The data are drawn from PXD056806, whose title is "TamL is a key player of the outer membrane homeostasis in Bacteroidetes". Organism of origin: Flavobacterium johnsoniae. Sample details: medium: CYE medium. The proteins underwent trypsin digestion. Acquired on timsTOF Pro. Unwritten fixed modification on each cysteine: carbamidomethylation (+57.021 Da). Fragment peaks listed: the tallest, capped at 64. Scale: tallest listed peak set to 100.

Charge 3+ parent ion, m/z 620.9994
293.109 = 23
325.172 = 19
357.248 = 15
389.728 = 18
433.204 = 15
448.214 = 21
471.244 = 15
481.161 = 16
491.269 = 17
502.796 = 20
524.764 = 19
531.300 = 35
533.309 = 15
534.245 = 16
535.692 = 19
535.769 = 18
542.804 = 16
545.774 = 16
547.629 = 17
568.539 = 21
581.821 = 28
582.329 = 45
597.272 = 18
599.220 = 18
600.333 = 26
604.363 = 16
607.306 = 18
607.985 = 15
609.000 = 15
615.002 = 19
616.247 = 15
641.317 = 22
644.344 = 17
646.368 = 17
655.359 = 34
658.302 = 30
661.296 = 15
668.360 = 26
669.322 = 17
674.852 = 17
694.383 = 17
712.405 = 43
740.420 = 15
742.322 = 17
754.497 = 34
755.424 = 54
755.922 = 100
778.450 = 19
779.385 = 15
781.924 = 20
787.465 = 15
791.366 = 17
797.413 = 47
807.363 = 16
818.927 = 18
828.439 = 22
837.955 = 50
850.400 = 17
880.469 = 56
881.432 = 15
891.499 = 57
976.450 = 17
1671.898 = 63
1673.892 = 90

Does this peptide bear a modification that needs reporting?
No, there is none to report.

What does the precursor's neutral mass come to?
The expression (m/z − 1.00728) × 3 evaluates to 1859.976 Da.

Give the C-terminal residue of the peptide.
Lysine (K)

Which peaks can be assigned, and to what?
357.248 [y3 +PLK]; 891.499 [y8]; 502.796 [y9++ +L]; 531.300 [y10++ +G]; 581.821 [y11++ +T]; 655.359 [y12++ +F]; 755.424 [y14++ +SL]; 880.469 [y16++ +SY]; 646.368 [y12-H2O++]; 828.439 [y15-NH3++]; 534.245 [b5-H2O]; 615.002 [prec-H2O+++]

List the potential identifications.
TSYSLFTGLGGKEYPLK - firm

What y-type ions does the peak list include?
y3, y8, y9, y10, y11, y12, y14 and y16.

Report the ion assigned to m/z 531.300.
What appears at m/z 531.300 is y10++, namely the last 10 residues (GLGGKEYPLK), charge 2+.

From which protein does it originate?
Ferredoxin subunit of nitrite reductase or a ring-hydroxylating dioxygenase (SAMN05444388_101341, A0A1M5GBM2), residues 106 to 122.

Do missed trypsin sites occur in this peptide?
1 missed: after K12.